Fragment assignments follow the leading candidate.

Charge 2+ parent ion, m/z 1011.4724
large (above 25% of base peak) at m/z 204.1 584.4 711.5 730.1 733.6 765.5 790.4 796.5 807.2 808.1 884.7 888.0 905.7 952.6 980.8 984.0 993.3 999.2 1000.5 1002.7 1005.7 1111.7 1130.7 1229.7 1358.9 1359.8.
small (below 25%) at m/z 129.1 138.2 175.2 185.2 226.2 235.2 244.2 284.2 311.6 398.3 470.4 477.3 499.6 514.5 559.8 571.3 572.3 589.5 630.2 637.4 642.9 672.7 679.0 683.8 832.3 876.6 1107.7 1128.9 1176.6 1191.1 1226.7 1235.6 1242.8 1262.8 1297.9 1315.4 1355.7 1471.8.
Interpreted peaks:
| m/z | ion |
|---|---|
| 129.1 | y1-H2O+ |
| 284.2 | y2+ |
| 398.3 | y3+ |
| 584.4 | y5+ |
| 765.5 | a7+ |
| 796.5 | y7+ |
| 1000.5 | y9+ |
| 1002.7 | parent-H2O++ |
| 1226.7 | b11+ |
| 1229.7 | y11+ |
| 1358.9 | y12+ |
| 1359.8 | y12+ 13C |
| 1471.8 | y13+ |
Top hit: YGGLC[+57.0215]LETQGFPDSVNHK
Est. probability: 99%
Theoretical neutral mass: 2020.9313 Da; Cleavages seen: 8 of 17; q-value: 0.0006; Residues the ladder does not order: Y1-C5, T8-Q9, G10-F11, P12-D13, S14-V15, H17-K18

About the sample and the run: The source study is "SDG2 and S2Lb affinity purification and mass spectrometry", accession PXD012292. The sample is from Arabidopsis thaliana. The sample: material: seedlings; time: 10 days old. For digestion, trypsin was used. What were the spectra measured on? Orbitrap Fusion. Expect fragment mass errors of up to 0.5 m/z.